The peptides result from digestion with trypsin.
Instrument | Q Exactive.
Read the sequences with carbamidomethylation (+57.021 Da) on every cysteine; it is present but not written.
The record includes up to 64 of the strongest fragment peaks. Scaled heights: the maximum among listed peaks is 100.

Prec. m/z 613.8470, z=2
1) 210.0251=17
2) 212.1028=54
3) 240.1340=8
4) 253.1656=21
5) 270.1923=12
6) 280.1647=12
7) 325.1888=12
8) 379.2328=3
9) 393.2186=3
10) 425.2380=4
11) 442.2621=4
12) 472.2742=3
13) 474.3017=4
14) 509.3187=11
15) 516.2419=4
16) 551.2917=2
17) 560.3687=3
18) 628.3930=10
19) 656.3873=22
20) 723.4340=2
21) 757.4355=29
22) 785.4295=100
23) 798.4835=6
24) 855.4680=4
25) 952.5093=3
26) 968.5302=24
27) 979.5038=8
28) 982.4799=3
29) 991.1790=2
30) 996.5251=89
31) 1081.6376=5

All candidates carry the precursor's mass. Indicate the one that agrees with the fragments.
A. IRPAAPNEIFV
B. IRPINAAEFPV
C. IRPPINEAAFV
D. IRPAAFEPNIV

Answer: D (IRPAAFEPNIV). Matching b and y ions: 3 for A, 1 for B, 1 for C and 7 for D.

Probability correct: 99%
Matched peaks:
internal PN 212.10
internal PAA 240.13
b2-NH3 253.17
b2 270.19
internal PNI 325.19
b7++ 393.22
y4-NH3 425.24
y4 442.26
b5 509.32
internal PAAFE 516.24
a6 628.39
b6 656.39
a7 757.44
b7 785.43
a9 968.53
b9-NH3 979.50
b9 996.53